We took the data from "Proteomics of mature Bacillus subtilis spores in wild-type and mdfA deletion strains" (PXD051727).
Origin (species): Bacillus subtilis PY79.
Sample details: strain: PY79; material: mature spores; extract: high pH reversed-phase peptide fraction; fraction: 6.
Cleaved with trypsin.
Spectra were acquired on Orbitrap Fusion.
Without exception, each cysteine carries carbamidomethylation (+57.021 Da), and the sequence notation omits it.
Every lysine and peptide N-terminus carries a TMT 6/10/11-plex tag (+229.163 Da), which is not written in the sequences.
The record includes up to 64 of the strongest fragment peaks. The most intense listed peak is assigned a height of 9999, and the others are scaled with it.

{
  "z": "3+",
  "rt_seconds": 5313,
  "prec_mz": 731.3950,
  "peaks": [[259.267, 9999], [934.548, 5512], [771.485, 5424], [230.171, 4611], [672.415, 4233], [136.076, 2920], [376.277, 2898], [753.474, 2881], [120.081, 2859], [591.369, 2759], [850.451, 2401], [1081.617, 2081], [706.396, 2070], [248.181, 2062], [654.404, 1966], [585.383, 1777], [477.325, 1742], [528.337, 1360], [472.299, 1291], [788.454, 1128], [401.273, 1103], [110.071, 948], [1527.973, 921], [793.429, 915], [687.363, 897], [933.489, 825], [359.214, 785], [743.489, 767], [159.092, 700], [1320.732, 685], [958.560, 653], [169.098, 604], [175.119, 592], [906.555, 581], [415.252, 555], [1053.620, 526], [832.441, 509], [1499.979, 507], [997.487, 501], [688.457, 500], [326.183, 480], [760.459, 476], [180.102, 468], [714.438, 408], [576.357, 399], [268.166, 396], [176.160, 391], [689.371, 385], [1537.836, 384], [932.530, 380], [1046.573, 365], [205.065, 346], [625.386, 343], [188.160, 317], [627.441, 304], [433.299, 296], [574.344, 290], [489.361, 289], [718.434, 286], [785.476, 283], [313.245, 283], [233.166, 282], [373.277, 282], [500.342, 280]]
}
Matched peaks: imm. F (120.08); imm. Y (136.08); int. M[Oxidation]G (205.07); intact tag (230.17); b1 (359.21); y1 (376.28); b2 (472.30); y2 (477.33); y3-NH3 (574.34); b3 (585.38); y3 (591.37); b4-H2O (654.40); b4 (672.42); y4-NH3 (689.37); y4 (706.40); a5 (743.49); b5-H2O (753.47); b5 (771.49); y5 (793.43); y6-H2O (832.44); y6 (850.45); a6 (906.56); y7-CH4SO (933.49); b6 (934.55); y7 (997.49); y8-CH4SO (1046.57); a7 (1053.62); b7 (1081.62)
Potential peptides:
* ELLSVYFIM[Oxidation]GSN[Deamidated]NTK selected as M+1 [90%]
Elemental formula: C93[13C]8H161N19[15N]2O30S; Calculated mass: 2190.1648 Da; Share of listed intensity explained: 64%; Backbone bonds with an ion: 14 of 14; Measured neutral mass: 2191.163 Da (M+1 peak)